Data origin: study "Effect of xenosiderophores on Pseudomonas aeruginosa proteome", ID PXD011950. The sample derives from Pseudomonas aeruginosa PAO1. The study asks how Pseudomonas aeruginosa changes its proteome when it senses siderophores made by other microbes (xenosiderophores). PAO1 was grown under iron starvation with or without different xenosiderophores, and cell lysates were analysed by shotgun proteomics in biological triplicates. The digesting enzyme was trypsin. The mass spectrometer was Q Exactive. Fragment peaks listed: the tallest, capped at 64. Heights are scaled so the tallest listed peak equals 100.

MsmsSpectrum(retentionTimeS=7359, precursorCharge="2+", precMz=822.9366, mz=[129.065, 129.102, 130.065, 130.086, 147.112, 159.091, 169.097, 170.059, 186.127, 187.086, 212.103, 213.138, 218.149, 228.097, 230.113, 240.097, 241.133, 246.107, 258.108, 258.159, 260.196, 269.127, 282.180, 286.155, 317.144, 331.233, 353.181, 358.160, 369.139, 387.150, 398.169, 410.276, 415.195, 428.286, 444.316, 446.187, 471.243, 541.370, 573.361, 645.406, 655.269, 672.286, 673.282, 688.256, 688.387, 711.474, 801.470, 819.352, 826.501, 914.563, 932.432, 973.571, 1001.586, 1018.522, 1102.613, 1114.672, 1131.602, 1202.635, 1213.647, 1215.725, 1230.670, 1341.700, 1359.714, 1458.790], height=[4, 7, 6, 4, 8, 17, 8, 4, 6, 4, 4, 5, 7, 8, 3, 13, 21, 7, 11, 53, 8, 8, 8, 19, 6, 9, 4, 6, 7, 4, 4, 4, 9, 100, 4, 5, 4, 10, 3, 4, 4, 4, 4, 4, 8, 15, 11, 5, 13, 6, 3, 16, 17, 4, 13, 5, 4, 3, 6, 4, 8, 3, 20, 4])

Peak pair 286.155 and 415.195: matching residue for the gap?
The residue mass of glutamate (E) is 129.043, which matches the gap of 129.040.

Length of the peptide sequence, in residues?
Residue count: 14.

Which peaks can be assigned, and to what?
147.112: y1
260.196: y2
331.233: y3
428.286: y4
541.370: y5
711.474: y7
826.501: y8
973.571: y9
1102.613: y10
1230.670: y11
1359.714: y12
1458.790: y13
286.155: b2
415.195: b3
129.102: y1-18
130.086: y1-17
410.276: y4-18
1213.647: y11-17
1341.700: y12-18
655.269: b5-17
258.159: a2
169.097: int. PA
230.113: int. EQ-28
240.097: int. EQ-18
258.108: int. EQ
282.180: int. IPA
369.139: int. EQE-18
387.150: int. EQE
159.091: immonium W

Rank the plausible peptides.
* WVEQEFDGLIPALK: 0.99

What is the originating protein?
L-arginine-binding protein (aotJ, G3XD47), residues 67 to 80.